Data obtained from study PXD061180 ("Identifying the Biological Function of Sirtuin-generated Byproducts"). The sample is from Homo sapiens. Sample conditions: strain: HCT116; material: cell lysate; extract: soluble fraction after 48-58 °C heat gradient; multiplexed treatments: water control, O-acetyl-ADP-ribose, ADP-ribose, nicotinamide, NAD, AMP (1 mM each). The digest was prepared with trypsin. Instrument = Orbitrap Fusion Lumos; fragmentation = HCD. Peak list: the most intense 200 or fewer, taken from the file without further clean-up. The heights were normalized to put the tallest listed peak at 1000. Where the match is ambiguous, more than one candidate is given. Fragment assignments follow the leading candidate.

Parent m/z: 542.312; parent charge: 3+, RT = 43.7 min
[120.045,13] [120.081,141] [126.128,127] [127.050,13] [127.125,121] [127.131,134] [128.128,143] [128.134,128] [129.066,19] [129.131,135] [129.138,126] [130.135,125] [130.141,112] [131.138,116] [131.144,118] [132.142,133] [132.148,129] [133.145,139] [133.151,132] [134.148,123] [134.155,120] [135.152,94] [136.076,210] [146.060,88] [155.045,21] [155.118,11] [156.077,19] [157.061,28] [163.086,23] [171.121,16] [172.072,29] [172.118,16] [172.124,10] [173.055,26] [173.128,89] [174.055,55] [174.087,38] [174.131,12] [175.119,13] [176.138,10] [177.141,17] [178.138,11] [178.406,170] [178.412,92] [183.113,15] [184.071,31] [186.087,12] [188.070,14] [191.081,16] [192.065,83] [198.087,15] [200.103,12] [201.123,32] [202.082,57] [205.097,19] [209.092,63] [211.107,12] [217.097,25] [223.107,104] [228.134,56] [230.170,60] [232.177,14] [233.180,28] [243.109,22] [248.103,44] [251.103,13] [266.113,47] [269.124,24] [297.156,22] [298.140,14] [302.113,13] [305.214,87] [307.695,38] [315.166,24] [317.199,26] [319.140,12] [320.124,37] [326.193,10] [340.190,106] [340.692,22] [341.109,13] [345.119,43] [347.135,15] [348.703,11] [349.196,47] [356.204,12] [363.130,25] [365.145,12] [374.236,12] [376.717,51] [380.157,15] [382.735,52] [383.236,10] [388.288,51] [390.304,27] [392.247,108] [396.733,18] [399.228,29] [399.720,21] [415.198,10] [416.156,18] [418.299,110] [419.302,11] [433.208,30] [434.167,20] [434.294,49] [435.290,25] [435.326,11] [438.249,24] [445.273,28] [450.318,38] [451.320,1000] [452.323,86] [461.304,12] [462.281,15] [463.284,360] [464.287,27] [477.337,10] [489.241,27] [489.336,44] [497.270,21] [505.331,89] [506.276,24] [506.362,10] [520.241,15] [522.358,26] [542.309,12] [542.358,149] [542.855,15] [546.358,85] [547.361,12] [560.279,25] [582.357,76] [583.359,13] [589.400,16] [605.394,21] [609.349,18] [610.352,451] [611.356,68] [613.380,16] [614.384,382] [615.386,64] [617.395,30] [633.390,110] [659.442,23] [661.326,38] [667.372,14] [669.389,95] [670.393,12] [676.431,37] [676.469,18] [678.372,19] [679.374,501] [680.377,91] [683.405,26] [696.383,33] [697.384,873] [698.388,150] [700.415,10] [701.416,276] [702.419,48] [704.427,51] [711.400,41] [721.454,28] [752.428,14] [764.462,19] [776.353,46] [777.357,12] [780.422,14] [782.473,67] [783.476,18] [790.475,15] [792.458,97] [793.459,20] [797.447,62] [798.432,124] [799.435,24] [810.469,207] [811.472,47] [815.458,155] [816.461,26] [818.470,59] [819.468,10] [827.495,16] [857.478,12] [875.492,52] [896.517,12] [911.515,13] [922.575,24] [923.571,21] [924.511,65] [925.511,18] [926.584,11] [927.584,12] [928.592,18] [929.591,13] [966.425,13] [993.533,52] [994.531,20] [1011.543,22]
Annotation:
m/z 451.320: y1 +K(+304.21)
m/z 614.384: y2 +Y
m/z 307.695: y2^2+
m/z 701.416: y3 +S
m/z 815.458: y4 +N
m/z 392.247: b1 +(+304.21)-S
m/z 463.284: b2 +A
m/z 610.352: b3 +F
m/z 697.384: b4 +S
m/z 810.469: b5 +L
m/z 924.511: b6 +N
m/z 1011.543: b7 +S
m/z 434.294: y1-NH3
m/z 683.405: y3-H2O
m/z 797.447: y4-H2O
m/z 798.432: y4-NH3
m/z 399.228: y4-H2O^2+
m/z 399.720: y4-NH3^2+
m/z 911.515: y5-NH3
m/z 445.273: b2-H2O
m/z 679.374: b4-H2O
m/z 792.458: b5-H2O
m/z 993.533: b7-H2O
m/z 435.290: a2
m/z 582.357: a3
m/z 669.389: a4
m/z 782.473: a5
m/z 896.517: a6
m/z 542.309: precursor^3+
m/z 173.128: internal SL-CO
m/z 174.087: internal NS-CO
m/z 183.113: internal SL-H2O
m/z 184.071: internal NS-H2O
m/z 201.123: internal SL
m/z 202.082: internal NS
m/z 223.107: internal SY-CO
m/z 228.134: internal LN
m/z 251.103: internal SY
m/z 297.156: internal SLN-H2O
m/z 315.166: internal SLN
m/z 347.135: internal NSY-H2O
m/z 365.145: internal NSY
m/z 120.081: imm F
m/z 136.076: imm Y
m/z 305.214: intact tag
m/z 126.128: reporter
m/z 127.125: reporter
m/z 127.131: reporter
m/z 128.128: reporter
m/z 128.134: reporter
m/z 129.131: reporter
m/z 129.138: reporter
m/z 130.135: reporter
m/z 130.141: reporter
m/z 131.138: reporter
m/z 131.144: reporter
m/z 132.142: reporter
m/z 132.148: reporter
m/z 133.145: reporter
m/z 133.151: reporter
m/z 134.148: reporter
m/z 134.155: reporter
m/z 135.152: reporter
m/z 174.131: internal SL-CO iso1
m/z 452.323: y1 iso1
m/z 464.287: b2 iso1
m/z 583.359: a3 iso1
m/z 611.356: b3 iso1
m/z 615.386: y2 iso1
m/z 670.393: a4 iso1
m/z 680.377: b4-H2O iso1
m/z 698.388: b4 iso1
m/z 702.419: y3 iso1
m/z 783.476: a5 iso1
m/z 793.459: b5-H2O iso1
m/z 799.435: y4-NH3 iso1
m/z 811.472: b5 iso1
m/z 816.461: y4 iso1
m/z 925.511: b6 iso1
m/z 994.531: b7-H2O iso1
Suggested sequence: (+304.21)-SAFSLNSYK(+304.21)
ID confidence: 0.99
Mods: a TMTpro tag on the N-terminus and a TMTpro tag on K9
Elemental formula: C62[13C]14H119N13[15N]4O21
Matched intensity: 72%
Bonds covered: 8 of 8
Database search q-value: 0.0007
Protein: Fucose-1-phosphate guanylyltransferase (FPGT, O14772)
Residues: 565-573
Measured neutral mass: 1623.914 Da
Residues the ladder does not order: none